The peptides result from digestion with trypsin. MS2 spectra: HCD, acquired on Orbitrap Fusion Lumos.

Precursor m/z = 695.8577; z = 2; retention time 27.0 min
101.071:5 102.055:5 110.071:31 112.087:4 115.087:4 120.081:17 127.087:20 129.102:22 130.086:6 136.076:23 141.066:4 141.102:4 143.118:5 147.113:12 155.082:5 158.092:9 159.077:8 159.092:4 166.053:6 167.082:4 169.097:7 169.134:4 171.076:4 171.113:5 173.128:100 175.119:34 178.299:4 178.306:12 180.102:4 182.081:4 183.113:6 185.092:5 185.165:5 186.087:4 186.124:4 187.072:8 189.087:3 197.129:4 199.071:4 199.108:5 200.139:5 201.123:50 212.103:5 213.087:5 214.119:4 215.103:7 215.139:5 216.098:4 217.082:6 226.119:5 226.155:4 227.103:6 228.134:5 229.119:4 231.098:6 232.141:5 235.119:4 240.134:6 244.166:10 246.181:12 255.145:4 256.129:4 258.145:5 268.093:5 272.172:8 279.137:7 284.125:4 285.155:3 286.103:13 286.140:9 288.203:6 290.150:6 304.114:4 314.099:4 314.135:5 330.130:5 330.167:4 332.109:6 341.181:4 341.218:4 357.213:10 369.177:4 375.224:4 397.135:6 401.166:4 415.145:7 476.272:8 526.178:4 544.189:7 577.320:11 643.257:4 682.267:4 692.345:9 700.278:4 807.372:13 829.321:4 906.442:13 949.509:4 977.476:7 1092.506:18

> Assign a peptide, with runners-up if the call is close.
SLVNAVDDTTEVK (secure, 99%)

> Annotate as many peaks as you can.
m/z 173.128: a2
m/z 201.123: b2
m/z 129.102: y1-H2O
m/z 807.372: y7
m/z 906.442: y8
m/z 246.181: y2
m/z 147.113: y1
m/z 577.320: y5
m/z 357.213: y3-H2O
m/z 286.140: int. AVD
m/z 692.345: y6
m/z 476.272: y4
m/z 977.476: y9
m/z 130.086: y1-NH3
m/z 183.113: b2-H2O
m/z 332.109: int. DDT
m/z 330.130: int. VDD
m/z 102.055: imm. E
m/z 401.166: int. AVDD
m/z 314.099: int. DDT-H2O
m/z 330.167: int. TEV
m/z 375.224: y3
m/z 285.155: int. VNA

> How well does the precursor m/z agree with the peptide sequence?
The calculated m/z is 695.8566, so the error is +1.5 ppm.

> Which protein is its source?
Hemocyanin subunit 2 (A0A0U1ZZD3), residues 349 to 361.

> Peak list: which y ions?
y1, y2, y3, y4, y5, y6, y7, y8 and y9.

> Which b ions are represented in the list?
b2.